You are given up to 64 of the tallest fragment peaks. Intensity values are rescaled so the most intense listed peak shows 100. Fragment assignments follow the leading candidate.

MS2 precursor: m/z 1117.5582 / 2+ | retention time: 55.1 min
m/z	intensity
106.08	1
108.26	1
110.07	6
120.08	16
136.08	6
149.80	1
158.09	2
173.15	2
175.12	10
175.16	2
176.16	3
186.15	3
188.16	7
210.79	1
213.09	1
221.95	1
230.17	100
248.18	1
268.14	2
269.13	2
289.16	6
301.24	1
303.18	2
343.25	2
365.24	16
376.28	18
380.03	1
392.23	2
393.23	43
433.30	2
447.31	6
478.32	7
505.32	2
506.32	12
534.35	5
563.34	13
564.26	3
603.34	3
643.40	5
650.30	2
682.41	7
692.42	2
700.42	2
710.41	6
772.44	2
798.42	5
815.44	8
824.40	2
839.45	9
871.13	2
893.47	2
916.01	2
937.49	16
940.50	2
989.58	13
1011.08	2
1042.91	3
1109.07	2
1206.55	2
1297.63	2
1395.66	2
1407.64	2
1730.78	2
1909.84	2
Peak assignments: [(175.12, "y1 +R"), (303.18, "y2 +Q"), (564.26, "y4 +C[+57.0215]T"), (824.40, "y6 +FI"), (937.49, "y7 +I"), (1395.66, "y12"), (393.23, "b1 +[+229.1629]-Y"), (506.32, "b2 +I"), (563.34, "b3 +G"), (710.41, "b4 +F"), (839.45, "b5 +E"), (940.50, "b6 +T"), (1297.63, "b10"), (158.09, "y1-NH3"), (1206.55, "y10-NH3"), (365.24, "a1"), (478.32, "a2"), (682.41, "a4"), (120.08, "imm(F)"), (136.08, "imm(Y)"), (230.17, "tag ion")]
Putative peptide: [+229.1629]-YIGFETANGDIFIC[+57.0215]TQR, firm, 99%
Modifications: a TMT 6/10/11-plex tag on the N-terminus and carbamidomethylation on C14
Mass error: -1.0 ppm
Explained intensity: 67%
Protein's organism: Mus musculus
Observed mass: 2233.102 Da
Order not fixed by the main ion series: A7-D10, F12-I13, C14-T15

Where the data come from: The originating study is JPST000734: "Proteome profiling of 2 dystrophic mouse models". Sample species: Mus musculus. Recorded for this sample: strain: C57BL/6 background; material: tibialis anterior muscle; health: mixed: healthy and Duchenne muscular dystrophy models; time: 80 weeks of age; multiplexed genotypes: wild type, mdx, mdx52 (3 mice each); fraction: IEF fraction 38. Digestion protease: trypsin. Spectra from Q Exactive, fragmentation method HCD.